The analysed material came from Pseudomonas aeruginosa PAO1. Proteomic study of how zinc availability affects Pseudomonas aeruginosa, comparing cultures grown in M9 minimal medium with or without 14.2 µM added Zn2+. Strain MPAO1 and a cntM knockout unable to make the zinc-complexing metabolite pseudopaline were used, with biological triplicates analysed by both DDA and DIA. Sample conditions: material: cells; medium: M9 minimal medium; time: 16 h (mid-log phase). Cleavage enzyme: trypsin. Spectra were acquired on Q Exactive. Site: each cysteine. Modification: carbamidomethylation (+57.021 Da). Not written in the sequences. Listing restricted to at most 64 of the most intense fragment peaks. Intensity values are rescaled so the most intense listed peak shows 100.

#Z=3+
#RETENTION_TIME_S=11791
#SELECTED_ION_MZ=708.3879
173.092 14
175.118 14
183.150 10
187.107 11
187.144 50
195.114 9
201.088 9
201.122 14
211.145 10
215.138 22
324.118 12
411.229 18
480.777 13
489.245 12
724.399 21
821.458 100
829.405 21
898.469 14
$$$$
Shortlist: {"TLAEVGFTQEIIPPFFSVK": "60%"}
Precursor neutral mass: 2122.142 Da
Peak labels: int. AE-CO (173.092); int. IP-CO (183.150); int. SV (187.107); a2 (187.144); int. PP (195.114); int. AE (201.088); int. IP (211.145); b2 (215.138); y7^2 (411.229); y6 (724.399); y7 (821.458)